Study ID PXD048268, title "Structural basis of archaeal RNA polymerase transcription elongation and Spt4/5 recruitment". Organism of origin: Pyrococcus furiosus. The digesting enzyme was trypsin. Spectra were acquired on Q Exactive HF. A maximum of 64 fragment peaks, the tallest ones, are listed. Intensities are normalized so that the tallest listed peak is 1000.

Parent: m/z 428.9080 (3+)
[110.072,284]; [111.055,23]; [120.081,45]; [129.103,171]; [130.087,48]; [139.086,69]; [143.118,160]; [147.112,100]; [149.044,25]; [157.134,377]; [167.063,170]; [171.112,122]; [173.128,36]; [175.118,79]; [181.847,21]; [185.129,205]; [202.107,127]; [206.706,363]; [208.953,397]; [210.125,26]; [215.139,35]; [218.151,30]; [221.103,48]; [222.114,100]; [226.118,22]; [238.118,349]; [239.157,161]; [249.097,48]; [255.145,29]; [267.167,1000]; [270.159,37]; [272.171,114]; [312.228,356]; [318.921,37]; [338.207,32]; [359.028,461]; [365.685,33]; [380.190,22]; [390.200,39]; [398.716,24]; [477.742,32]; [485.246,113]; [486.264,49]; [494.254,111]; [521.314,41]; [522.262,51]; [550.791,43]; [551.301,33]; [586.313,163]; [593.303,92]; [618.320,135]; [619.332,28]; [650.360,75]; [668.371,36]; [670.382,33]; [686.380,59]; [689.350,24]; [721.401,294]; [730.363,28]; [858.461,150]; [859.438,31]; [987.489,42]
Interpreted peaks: [(147.112, "y1 +K"), (218.151, "y2 +A"), (521.314, "y4 +RF"), (650.360, "y5 +E"), (721.401, "y6 +A"), (858.461, "y7 +H"), (987.489, "y8 +E"), (494.254, "y8 2+"), (550.791, "y9 2+ +L"), (586.313, "y10 2+ +A"), (185.129, "b2 +LA"), (129.103, "y1-H2O"), (130.087, "y1-NH3"), (485.246, "y8-H2O 2+"), (157.134, "a2"), (380.190, "internal LEH"), (110.072, "imm H"), (120.081, "imm F")]
Candidate sequences: {"LALEHAERFAK": 0.99}
Mods: none
Calculated monoisotopic mass: 1283.6986 Da
Precursor mass error: +2.8 ppm
Bonds covered: 9 of 10
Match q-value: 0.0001
Source protein: DNA-directed RNA polymerase subunit Rpo4 (rpo4, Q8U216)
Observed mass: 1283.702 Da